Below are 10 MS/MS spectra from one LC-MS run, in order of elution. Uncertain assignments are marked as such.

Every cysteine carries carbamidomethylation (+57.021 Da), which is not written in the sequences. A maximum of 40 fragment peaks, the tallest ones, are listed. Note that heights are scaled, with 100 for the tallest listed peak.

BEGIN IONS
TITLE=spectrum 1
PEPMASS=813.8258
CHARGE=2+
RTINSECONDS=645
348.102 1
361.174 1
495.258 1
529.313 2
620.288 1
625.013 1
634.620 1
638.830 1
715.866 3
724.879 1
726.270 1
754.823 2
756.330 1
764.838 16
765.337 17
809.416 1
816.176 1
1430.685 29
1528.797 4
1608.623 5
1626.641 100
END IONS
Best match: SSSVSSSAAS(ph)S(ph)PERK, probability 0.15; SSSVS(ph)SSAASS(ph)PERK, probability 0.10; SSSVSS(ph)SAASS(ph)PERK, probability 0.05; SSSVSSS(ph)AASS(ph)PERK, probability 0.05
Same sequence; the site is what is uncertain.
Fragment assignments (best match): 361.174 b4 | 529.313 y4 | 764.838 prec-H3PO4++ | 765.337 y6-H3PO4 | 1626.641 prec

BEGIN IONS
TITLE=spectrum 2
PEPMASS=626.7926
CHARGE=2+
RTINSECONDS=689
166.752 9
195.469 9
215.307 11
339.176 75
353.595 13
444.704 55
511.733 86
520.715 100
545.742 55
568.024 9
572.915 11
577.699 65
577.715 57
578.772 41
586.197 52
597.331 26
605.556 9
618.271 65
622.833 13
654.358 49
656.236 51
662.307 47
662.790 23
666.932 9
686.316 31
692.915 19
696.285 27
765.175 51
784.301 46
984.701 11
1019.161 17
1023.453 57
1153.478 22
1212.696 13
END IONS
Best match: VLQQQGS(ph)QER, probability 0.98
Fragment assignments: 520.715 y8++ | 597.331 b5 | 618.271 prec-NH3++ | 654.358 b6 | 656.236 y5 | 686.316 y6-H3PO4 | 784.301 y6 | 1153.478 y9

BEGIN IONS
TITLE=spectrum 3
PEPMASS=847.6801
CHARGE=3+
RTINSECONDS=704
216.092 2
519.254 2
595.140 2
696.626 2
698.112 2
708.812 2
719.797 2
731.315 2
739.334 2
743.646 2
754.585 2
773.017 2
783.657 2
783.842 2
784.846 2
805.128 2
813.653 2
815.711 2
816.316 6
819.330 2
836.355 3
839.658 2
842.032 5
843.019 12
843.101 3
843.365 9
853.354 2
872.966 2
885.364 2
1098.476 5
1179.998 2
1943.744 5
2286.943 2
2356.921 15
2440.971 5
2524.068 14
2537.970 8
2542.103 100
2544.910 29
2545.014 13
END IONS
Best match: S(ph)PPASSAASADQHSQSGSSSDNTER, probability 0.15; SPPASSAASADQHSQSGSSS(ph)DNTER, probability 0.10; SPPASSAASADQHSQSGSS(ph)SDNTER, probability 0.10; SPPASSAASADQHSQSGS(ph)SSDNTER, probability 0.10
Same sequence; the site is what is uncertain.
Fragment assignments (best match): 519.254 y4 | 853.354 y16++

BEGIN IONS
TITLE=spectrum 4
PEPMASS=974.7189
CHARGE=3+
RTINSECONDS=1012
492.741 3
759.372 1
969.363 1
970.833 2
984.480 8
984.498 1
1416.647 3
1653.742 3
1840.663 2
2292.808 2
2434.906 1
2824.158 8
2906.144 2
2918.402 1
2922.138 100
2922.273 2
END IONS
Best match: unknown

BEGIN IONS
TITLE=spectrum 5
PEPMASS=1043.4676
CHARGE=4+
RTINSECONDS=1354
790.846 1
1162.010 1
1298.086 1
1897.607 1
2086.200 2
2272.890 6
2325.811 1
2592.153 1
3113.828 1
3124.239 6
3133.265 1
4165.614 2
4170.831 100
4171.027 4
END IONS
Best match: no confident match

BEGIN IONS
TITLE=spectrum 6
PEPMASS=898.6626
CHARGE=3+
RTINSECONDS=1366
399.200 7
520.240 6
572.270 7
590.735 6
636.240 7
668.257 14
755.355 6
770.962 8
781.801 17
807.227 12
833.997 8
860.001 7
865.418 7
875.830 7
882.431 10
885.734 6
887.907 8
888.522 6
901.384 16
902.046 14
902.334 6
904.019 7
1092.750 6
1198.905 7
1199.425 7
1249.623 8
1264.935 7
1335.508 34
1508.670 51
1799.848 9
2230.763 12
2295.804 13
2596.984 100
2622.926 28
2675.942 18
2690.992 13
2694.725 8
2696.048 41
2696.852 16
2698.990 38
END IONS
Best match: APETDDS(ph)FSDVDCHSNQEDTGCK, probability 0.25; APETDDSFS(ph)DVDCHSNQEDTGCK, probability 0.25; APET(ph)DDSFSDVDCHSNQEDTGCK, probability 0.10
Same sequence; the site is what is uncertain.
Fragment assignments (best match): 668.257 y11++ | 1335.508 y11 | 2622.926 y22

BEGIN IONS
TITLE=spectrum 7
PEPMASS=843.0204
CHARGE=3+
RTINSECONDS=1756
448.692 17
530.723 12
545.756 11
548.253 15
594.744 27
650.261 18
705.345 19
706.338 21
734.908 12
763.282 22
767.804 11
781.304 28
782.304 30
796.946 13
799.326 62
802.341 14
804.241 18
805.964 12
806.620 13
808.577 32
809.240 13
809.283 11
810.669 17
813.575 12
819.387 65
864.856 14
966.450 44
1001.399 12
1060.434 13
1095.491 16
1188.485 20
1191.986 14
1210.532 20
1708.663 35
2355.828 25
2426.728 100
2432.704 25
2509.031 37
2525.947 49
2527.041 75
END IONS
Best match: KLSSS(ph)SEPYEEDEFNDDQSIK, probability 0.25; KLSS(ph)SSEPYEEDEFNDDQSIK, probability 0.25; KLS(ph)SSSEPYEEDEFNDDQSIK, probability 0.25; KLSSSS(ph)EPYEEDEFNDDQSIK, probability 0.10
Same sequence; the site is what is uncertain.
Fragment assignments (best match): 448.692 b8++ | 545.756 b10-H3PO4++ | 548.253 y9++ | 594.744 b10++ | 650.261 b11-H2O++ | 705.345 y6 | 763.282 internal-PYEEDE | 781.304 b13++ | 782.304 b7-NH3 | 799.326 b7 | 819.387 y7 | 864.856 y14++ | 966.450 y8 | 1095.491 y9 | 1188.485 b10 | 1210.532 y10 | 1708.663 b14 | 2527.041 prec

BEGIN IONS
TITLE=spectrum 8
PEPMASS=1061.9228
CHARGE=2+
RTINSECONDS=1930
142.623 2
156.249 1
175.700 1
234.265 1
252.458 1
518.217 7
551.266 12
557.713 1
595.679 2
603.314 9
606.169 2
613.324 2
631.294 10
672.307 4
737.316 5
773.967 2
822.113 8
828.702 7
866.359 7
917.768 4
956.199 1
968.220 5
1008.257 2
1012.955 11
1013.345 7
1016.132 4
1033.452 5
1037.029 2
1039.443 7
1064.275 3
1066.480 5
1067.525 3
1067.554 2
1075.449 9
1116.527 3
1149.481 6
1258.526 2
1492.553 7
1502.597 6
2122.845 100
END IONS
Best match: SDSDLLTCS(ph)PTEDATMGSR, probability 0.80; SDSDLLT(ph)CSPTEDATMGSR, probability 0.05; SDSDLLTCSPT(ph)EDATMGSR, probability 0.05
Same sequence; the site is what is uncertain.
Fragment assignments (best match): 518.217 b5 | 551.266 y5 | 631.294 b6 | 737.316 y7 | 866.359 y8 | 1492.553 y13 | 2122.845 prec

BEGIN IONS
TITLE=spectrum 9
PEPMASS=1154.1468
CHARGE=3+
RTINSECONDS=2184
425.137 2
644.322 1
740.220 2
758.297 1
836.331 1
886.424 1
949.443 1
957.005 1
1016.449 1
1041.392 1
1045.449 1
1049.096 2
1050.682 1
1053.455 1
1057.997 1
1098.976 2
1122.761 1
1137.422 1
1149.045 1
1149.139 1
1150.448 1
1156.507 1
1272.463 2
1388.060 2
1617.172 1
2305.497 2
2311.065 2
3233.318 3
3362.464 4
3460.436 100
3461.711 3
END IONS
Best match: RAPLSDEESTTGDCQHFGSQEFCVS(ph)SSFSK, probability 0.35; DISEGGES(ph)PVVQS(ph)DEEEVQVDTALATSHTDR, probability 0.05
Fragment assignments (best match): 1137.422 y19++ | 3233.318 y28

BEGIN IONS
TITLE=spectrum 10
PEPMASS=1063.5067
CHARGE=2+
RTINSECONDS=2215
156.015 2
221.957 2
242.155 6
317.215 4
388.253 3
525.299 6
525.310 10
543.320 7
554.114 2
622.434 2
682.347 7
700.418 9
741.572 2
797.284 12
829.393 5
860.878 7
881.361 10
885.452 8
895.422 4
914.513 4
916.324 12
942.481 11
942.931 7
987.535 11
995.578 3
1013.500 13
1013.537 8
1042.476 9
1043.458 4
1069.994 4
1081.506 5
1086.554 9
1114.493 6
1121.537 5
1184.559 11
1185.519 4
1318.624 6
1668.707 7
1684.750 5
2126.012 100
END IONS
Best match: GAILSEEELAAM(ox)SPT(ph)AAAVAK, probability 0.55; GAILSEEELAAM(ox)S(ph)PTAAAVAK, probability 0.45
Same sequence; the site is what is uncertain.
Fragment assignments (best match): 317.215 y3 | 388.253 y4 | 682.347 b7-H2O | 829.393 b8 | 895.422 y9 | 942.481 b9 | 942.931 y18++ | 1013.500 b10 | 1042.476 y10 | 1086.554 y12-H3PO4 | 1184.559 y12 | 1318.624 b13 | 1684.750 y16 | 2126.012 prec

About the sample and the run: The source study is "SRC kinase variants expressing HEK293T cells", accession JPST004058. Sampled organism(s): Homo sapiens. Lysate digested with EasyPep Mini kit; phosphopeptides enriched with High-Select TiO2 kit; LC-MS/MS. Sample conditions: strain: HEK293T; material: cell lysate; extract: TiO2 phosphopeptide enrichment. Proteolysis was carried out with trypsin.